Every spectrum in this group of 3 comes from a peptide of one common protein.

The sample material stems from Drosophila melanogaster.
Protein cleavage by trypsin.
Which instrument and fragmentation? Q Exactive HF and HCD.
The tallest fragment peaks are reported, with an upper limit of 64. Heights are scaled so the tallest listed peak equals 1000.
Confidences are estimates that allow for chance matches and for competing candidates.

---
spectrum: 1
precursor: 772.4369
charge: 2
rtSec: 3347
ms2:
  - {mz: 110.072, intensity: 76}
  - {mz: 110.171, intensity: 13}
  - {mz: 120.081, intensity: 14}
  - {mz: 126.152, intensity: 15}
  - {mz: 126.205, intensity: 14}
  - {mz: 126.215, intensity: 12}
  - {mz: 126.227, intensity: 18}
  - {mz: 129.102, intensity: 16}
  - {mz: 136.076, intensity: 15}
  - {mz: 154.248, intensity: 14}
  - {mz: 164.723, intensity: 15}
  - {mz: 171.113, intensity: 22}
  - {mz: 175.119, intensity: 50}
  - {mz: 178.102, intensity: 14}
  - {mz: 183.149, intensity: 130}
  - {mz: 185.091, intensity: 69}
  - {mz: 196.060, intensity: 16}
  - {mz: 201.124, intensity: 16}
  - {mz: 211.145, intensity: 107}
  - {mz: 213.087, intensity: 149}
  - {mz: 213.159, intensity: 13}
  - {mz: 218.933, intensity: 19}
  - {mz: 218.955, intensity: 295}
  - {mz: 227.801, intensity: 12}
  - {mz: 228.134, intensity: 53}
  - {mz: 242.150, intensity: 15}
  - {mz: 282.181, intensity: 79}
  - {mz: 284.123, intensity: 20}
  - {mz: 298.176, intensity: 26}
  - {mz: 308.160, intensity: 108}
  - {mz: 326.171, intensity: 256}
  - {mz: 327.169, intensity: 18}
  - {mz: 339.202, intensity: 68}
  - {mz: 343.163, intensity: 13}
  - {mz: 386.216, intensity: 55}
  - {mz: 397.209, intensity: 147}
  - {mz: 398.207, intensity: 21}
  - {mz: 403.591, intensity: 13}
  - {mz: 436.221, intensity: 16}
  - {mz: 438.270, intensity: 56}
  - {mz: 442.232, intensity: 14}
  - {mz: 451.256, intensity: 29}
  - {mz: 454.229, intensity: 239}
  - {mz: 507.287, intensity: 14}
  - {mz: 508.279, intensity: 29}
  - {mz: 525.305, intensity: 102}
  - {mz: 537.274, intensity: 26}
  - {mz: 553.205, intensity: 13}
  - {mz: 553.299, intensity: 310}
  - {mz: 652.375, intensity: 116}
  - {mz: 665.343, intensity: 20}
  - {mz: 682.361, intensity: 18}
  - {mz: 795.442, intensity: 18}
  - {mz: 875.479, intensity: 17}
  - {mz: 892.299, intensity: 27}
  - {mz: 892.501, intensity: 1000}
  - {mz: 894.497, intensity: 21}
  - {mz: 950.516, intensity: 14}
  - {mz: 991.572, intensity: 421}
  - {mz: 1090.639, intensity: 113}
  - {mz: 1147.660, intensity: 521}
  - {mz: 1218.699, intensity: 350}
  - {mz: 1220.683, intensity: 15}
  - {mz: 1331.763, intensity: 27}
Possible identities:
1. DPIAGVVPLQPAPNR - firm, 99%
Ion assignments:
mz,ion
175.119,y(1)
183.149,int(PI-28)
185.091,a(2)
211.145,int(PI)
213.087,b(2)
228.134,int(AGV)
242.150,int(LQ)
282.181,int(PIA)
298.176,a(3)
308.160,b(3)-18
326.171,b(3)
339.202,int(PLQ)
386.216,y(3)
397.209,b(4)
436.221,b(5)-18
438.270,int(VPLQ)
454.229,b(5)
525.305,a(6)
537.274,y(5)-17
553.299,b(6)
665.343,y(6)-17
682.361,y(6)
795.442,y(7)
875.479,y(8)-17
892.501,y(8)
991.572,y(9)
1090.639,y(10)
1147.660,y(11)
1218.699,y(12)

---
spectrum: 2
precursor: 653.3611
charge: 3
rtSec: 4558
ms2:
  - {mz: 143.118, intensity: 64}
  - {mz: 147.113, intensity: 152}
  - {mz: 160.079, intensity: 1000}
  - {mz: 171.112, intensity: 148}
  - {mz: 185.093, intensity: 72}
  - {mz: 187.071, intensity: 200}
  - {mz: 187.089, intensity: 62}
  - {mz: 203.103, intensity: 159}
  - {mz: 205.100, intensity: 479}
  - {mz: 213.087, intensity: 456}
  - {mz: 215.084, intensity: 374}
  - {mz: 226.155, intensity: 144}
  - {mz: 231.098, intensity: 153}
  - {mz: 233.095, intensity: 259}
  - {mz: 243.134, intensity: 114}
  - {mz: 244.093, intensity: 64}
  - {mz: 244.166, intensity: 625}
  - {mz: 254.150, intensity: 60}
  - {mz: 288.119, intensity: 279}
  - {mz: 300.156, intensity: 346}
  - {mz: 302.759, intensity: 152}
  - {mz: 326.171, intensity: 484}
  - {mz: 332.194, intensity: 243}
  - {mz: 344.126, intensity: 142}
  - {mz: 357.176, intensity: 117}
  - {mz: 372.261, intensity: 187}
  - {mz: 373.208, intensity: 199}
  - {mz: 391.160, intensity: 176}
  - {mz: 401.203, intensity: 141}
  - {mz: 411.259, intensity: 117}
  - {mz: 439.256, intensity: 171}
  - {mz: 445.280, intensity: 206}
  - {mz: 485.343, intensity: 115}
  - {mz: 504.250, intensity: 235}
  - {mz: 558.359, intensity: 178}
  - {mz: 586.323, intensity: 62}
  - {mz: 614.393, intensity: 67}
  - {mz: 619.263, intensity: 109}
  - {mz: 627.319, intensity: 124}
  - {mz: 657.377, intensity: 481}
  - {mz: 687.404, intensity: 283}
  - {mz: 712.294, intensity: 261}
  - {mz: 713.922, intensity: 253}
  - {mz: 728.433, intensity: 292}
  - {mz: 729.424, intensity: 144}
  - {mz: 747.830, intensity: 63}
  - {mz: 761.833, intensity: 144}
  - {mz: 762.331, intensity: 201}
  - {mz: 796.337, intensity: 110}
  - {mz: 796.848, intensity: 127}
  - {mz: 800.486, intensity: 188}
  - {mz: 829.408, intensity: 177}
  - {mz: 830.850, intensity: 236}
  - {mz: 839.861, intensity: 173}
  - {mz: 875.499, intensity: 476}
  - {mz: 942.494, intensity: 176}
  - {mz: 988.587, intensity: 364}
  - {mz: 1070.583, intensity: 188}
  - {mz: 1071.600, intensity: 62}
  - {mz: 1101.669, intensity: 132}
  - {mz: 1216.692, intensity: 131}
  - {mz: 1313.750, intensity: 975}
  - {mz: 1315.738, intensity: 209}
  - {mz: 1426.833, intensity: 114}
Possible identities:
1. MTEGILPDILFNELKPK - firm, 99%
Ion assignments:
mz,ion
147.113,y(1)
205.100,a(2)
215.084,b(2)-18
226.155,y(2)-18
233.095,b(2)
244.166,y(2)
288.119,int(TEG)
300.156,int(EGI)
326.171,int(LPD)
344.126,b(3)-18
357.176,int(NEL)
372.261,y(3)
391.160,int(FNE)
401.203,int(TEGI)
439.256,int(ILPD)
485.343,y(4)
504.250,int(LFNE)
586.323,int(PDILF)
614.393,y(5)
627.319,b(6)-18
657.377,y(11)^2
713.922,y(12)^2
728.433,y(6)
875.499,y(7)
988.587,y(8)
1101.669,y(9)
1216.692,y(10)
1313.750,y(11)
1426.833,y(12)
Another precursor seems to contribute: AFDHDGAGSIEHADVSSILEILGQK, 4+, precursor 653.08. Ions: y(3) 332.194, y(4) 445.280, y(5) 558.359, y(6) 687.404, y(7) 800.486

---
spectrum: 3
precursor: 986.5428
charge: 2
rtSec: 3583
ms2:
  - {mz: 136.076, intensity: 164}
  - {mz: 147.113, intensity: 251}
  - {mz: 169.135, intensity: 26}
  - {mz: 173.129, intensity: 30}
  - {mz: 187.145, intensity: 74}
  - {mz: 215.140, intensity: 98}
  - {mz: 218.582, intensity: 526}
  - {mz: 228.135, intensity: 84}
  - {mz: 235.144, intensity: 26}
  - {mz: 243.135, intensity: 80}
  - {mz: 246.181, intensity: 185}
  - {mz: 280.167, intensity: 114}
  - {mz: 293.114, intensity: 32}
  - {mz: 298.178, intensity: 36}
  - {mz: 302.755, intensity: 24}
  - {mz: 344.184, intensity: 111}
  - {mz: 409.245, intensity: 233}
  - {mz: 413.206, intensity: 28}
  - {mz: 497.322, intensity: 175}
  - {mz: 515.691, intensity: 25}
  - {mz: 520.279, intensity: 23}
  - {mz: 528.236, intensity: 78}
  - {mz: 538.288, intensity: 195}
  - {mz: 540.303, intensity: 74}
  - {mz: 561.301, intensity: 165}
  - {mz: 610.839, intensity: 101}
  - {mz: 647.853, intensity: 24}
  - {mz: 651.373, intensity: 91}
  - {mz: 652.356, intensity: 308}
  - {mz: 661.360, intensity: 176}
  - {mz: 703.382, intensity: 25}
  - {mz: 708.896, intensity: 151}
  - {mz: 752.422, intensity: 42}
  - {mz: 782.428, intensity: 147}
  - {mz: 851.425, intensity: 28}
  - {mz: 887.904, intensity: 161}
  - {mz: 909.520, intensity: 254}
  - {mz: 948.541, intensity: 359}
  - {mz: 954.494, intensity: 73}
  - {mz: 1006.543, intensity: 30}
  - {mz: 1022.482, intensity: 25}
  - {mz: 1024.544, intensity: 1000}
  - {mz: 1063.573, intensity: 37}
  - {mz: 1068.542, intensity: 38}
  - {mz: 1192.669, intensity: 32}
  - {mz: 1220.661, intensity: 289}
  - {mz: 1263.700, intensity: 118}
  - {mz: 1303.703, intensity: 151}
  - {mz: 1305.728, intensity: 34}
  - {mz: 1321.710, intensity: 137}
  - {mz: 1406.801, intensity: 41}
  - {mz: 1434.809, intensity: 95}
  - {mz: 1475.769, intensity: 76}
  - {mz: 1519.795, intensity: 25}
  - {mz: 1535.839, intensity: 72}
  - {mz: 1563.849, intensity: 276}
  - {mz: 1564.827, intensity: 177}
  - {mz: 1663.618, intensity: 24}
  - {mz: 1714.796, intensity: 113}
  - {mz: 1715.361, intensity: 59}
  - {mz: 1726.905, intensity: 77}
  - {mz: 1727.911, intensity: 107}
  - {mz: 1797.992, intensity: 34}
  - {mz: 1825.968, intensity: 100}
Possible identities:
1. GAVLRPSLDDPVTIEYVK - firm, 99%
Ion assignments:
mz,ion
136.076,Imm-Y
147.113,y(1)
187.145,int(TI-28)
215.140,int(TI)
228.135,b(3)
243.135,int(IE)
246.181,y(2)
280.167,int(PSL-18)
293.114,int(EY)
298.178,int(PSL)
344.184,int(TIE)
409.245,y(3)
413.206,int(PSLD)
497.322,b(5)
520.279,y(4)-18
538.288,y(4)
540.303,int(PVTIE)
561.301,b(11)^2
610.839,b(12)^2
651.373,y(5)
652.356,b(13)-18^2
661.360,b(13)^2
708.896,b(14)-18^2
752.422,y(6)
782.428,b(15)^2
909.520,b(9)
948.541,y(8)
1006.543,b(10)-18
1024.544,b(10)
1063.573,y(9)
1192.669,a(12)
1220.661,b(12)
1303.703,b(13)-18
1321.710,b(13)
1406.801,a(14)
1434.809,b(14)
1475.769,y(13)
1535.839,a(15)
1563.849,b(15)
1726.905,b(16)
1727.911,y(15)-17
1825.968,b(17)

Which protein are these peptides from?
Peroxisomal multifunctional enzyme type 2 (Mfe2, Q9VXJ0).

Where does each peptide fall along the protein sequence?
MTEGILPDILFNELKPK (203-219), GAVLRPSLDDPVTIEYVK (257-274), DPIAGVVPLQPAPNR (459-473).

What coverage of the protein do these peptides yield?
That is 50 of 598 residues, so 8%.